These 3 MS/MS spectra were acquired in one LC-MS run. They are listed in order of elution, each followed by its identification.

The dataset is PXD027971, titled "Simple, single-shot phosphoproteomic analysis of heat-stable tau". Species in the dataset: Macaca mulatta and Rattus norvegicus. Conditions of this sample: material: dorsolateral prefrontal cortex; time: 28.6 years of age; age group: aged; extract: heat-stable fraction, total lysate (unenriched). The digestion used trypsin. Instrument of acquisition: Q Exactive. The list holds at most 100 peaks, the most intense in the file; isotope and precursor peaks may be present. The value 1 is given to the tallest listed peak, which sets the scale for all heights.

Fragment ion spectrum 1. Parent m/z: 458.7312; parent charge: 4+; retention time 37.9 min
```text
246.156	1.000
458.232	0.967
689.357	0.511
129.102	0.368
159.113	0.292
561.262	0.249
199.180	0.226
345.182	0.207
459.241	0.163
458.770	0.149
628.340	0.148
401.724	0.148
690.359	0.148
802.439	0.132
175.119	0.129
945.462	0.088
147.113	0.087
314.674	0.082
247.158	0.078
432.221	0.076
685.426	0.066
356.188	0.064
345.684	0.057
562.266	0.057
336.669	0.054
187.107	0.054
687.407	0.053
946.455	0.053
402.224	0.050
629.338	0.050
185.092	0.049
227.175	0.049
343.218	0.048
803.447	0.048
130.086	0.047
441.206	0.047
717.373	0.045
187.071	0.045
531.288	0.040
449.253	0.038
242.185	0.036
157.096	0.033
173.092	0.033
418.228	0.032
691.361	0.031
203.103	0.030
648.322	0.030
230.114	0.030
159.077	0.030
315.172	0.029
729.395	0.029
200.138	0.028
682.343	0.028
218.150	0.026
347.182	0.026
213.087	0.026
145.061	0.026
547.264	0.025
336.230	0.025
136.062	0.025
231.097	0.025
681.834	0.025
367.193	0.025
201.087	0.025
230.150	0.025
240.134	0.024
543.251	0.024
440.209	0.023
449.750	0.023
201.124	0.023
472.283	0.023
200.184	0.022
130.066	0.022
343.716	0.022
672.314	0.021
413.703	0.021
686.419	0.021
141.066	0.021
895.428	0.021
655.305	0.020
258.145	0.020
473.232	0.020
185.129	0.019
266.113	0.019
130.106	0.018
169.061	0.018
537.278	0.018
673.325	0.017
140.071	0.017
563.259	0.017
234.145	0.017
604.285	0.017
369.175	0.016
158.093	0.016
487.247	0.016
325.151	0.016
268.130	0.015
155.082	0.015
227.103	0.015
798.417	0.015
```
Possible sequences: {"SVEGPSTTKPDNKEQSK": "99%"}
Molecular formula: C75H126N22O31 | Matched intensity: 17% | Order taken from the database: S1-V2, E3-G4, S6-T8, P10-D11, N12-Q15
What each peak is: y1 = 147.113; y2 = 234.145; y6++ = 367.193; y8 = 945.462; y8++ = 473.232; y9++ = 537.278; y12++ = 681.834; y13+++ = 487.247; b2 = 187.107; y1-H2O = 129.102; y1-NH3 = 130.086; y3-NH3 = 345.182; y3-NH3++ = 173.092; a2 = 159.113; y1-H2O M+1 = 130.106

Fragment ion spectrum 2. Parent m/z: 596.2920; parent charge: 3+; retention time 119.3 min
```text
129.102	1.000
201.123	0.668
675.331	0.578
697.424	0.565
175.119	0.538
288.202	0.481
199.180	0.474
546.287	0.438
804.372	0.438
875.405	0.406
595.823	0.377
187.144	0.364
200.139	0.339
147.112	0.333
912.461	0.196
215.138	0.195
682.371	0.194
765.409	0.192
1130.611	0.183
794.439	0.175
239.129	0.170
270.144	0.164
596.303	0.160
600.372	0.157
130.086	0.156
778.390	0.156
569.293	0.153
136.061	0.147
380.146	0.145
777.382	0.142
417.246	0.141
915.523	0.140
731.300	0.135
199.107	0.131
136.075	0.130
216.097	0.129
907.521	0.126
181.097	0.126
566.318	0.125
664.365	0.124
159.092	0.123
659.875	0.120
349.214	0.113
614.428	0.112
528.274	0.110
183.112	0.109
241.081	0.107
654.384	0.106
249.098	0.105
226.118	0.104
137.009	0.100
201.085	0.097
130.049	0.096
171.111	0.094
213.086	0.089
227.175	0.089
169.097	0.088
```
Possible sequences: {"TPAIEGLTEAEEEELR": "90%"}
Molecular formula: C75H123N19O31 | Matched intensity: 36% | Order taken from the database: T1-P2, I4-G6, T8-E9
What each peak is: y1 = 175.119; y2 = 288.202; y3 = 417.246; y4 = 546.287; y5 = 675.331; y6 = 804.372; y7 = 875.405; b2 = 199.107; b3 = 270.144; b6 = 569.293; b7 = 682.371; b9 = 912.461; y4-H2O = 528.274; b2-H2O = 181.097; b7-H2O = 664.365; b8-H2O = 765.409; a2 = 171.111; a7 = 654.384

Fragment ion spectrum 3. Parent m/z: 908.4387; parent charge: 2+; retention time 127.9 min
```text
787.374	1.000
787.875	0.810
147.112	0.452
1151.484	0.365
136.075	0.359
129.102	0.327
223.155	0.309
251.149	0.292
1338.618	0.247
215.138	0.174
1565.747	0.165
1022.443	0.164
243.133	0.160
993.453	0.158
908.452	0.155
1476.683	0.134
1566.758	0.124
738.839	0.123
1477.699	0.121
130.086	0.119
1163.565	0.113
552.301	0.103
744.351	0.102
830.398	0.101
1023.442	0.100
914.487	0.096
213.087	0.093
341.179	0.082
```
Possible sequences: {"IEPPDTGLYYDEYLK": "99%"}
Molecular formula: C85H122N16O28 | Matched intensity: 65% | Order taken from the database: I1-E2, P4-T6, G7-L8, Y10-D11, E12-L14
What each peak is: y1 = 147.112; y4 = 552.301; y6 = 830.398; y7 = 993.453; y9 = 1163.565; y12 = 1476.683; y12++ = 738.839; y13++ = 787.374; b2 = 243.133; y1-H2O = 129.102; y1-NH3 = 130.086; a2 = 215.138; int PD = 213.087; Imm-Y = 136.075; y13++ M+1 = 787.875